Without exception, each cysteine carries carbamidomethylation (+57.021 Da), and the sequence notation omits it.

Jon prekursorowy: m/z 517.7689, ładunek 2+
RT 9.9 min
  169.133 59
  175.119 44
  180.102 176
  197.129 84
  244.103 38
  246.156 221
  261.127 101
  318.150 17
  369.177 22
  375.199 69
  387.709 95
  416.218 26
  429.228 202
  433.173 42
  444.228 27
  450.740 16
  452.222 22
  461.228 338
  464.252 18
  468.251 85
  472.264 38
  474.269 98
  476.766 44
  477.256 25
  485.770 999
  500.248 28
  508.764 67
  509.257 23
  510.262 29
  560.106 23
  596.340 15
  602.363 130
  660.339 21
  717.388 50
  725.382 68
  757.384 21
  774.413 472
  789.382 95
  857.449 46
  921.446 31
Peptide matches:
1. LM[+15.9949]GDKVEAR [almost certain]
Elemental formula: C42H75N13O15S | Explained intensity: 84% | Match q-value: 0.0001 | Protein match: pyruvate carboxylase (TGME49_284190, S8F846) | Protein's organism: Toxoplasma gondii | Neutral mass: 1033.523 Da
Fragment ions:
* 175.119 = y1
* 197.129 = b2-CH4SO
* 246.156 = y2
* 261.127 = b2
* 318.150 = b3
* 369.177 = b4-CH4SO
* 375.199 = y3
* 387.709 = y7²⁺
* 429.228 = y8-CH4SO²⁺
* 433.173 = b4
* 452.222 = y8-H2O²⁺
* 461.228 = y8²⁺
* 474.269 = y4
* 485.770 = prec-CH4SO²⁺
* 508.764 = prec-H2O²⁺
* 509.257 = prec-NH3²⁺
* 596.340 = b6-CH4SO
* 602.363 = y5
* 660.339 = b6
* 717.388 = y6
* 725.382 = b7-CH4SO
* 757.384 = y7-NH3
* 774.413 = y7
* 789.382 = b7
* 857.449 = y8-CH4SO
* 921.446 = y8

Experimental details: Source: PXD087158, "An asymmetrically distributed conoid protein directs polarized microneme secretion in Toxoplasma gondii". Sampled organism(s): Toxoplasma gondii ME49. Recorded for this sample: extract: streptavidin enrichment of biotinylated proteins, in-gel tryptic digest. The protease used was trypsin.